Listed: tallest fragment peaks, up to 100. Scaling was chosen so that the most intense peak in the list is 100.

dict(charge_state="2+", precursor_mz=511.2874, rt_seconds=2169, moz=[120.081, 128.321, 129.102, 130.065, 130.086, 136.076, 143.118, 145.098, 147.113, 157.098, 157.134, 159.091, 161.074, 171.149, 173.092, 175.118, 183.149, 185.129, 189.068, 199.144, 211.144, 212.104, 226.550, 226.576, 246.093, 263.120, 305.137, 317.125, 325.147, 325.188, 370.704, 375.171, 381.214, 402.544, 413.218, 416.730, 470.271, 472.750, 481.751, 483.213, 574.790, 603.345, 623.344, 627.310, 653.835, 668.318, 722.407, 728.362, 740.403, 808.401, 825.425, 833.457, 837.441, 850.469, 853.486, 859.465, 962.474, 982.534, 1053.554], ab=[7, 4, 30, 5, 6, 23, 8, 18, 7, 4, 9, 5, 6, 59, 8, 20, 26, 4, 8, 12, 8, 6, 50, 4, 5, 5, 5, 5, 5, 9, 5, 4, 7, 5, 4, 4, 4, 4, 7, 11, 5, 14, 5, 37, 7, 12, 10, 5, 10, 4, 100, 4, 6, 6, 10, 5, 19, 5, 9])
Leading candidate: ALPIPNDGPK (90%)
Modifications: none
Elemental formula: C46H76N12O14
Calculated monoisotopic mass: 1020.5604 Da
Precursor mass error: -0.1 ppm
Matched intensity: 16%
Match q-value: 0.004
Precursor neutral mass: 1020.560 Da
Order not fixed by the main ion series: A1-L2, P5-P9
Fragment assignments: y1-H2O = 129.102, y1-NH3 = 130.086, y1 = 147.113, a2 = 157.134, b2 = 185.129, y7^2+ = 370.704, y6 = 627.310, y7 = 740.403, y8 = 837.441
Another precursor seems to contribute: TAQVIESFK (2+, m/z 511.78): b2 = 173.092, y3 = 381.214, y5 = 623.344, y6 = 722.407, y7 = 850.469

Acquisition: The material is from Fomitopsis pinicola. Peptides were generated by digestion with trypsin. MS used: Orbitrap Exploris 480.